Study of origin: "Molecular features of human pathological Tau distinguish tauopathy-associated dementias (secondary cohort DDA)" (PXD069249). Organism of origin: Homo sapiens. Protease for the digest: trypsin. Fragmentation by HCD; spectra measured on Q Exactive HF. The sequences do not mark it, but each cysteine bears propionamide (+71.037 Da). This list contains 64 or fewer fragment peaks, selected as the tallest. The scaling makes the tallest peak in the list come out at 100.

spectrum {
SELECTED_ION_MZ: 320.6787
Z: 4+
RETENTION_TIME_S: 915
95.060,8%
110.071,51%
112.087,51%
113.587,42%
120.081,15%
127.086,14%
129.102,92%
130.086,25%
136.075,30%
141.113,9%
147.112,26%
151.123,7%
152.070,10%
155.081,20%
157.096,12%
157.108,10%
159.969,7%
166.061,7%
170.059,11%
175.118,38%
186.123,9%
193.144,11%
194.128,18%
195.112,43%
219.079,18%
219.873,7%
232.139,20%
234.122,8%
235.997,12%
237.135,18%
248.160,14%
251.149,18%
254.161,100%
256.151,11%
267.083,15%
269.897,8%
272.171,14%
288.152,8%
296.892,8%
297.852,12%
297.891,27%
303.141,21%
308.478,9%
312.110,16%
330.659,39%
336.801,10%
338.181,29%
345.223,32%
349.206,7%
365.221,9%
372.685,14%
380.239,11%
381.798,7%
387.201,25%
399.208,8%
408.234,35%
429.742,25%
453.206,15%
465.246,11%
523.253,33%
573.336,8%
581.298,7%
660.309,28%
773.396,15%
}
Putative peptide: RPPGVLHCTTK - high, 99%
Modified residues: only the fixed ones; Molecular formula: C55H94N18O15S; Calculated mass: 1278.6867 Da; Share of listed intensity explained: 45%; Bonds covered: 9 of 10; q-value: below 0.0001; Organism: Homo sapiens; Order not fixed by the main ion series: R1-P2
Assigned peaks: {"immonium H": 110.071, "immonium R-NH3": 112.087, "y1-H2O+": 129.102, "y1-NH3+": 130.086, "y1+": 147.112, "b2-NH3+": 237.135, "y2+": 248.160, "b2+": 254.161, "y5++": 330.659, "y3+": 349.206, "a4+": 380.239, "y6++": 387.201, "b4+": 408.234, "y8++": 465.246, "y4+": 523.253, "y5+": 660.309, "y6+": 773.396}